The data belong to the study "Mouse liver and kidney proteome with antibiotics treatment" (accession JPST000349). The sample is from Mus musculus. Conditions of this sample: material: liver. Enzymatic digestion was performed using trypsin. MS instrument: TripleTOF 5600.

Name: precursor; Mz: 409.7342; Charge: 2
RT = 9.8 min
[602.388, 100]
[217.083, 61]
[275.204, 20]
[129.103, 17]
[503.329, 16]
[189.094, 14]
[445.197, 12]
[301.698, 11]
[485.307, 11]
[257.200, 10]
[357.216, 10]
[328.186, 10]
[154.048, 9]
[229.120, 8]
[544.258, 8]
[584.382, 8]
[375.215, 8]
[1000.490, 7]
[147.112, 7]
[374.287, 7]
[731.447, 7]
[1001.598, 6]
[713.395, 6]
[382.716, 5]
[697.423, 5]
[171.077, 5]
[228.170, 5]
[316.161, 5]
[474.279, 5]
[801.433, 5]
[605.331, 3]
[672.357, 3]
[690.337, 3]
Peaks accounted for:
- y1, 147.11
- y2, 275.20
- y4, 503.33
- y5, 602.39
- y5^2, 301.70
- b2, 217.08
- b4, 445.20
- b5, 544.26
- b6, 672.36
- y1-H2O, 129.10
- y2-H2O, 257.20
- y4-H2O, 485.31
- y5-H2O, 584.38
- y6-H2O^2, 357.22
- internal-VK, 228.17
- internal-EV, 229.12
- internal-VEV, 328.19
Peptide: SEVEVKK
Estimated probability: 0.95
Modifications: none
Elemental formula: C35H63N9O13
Precursor neutral mass: 817.454 Da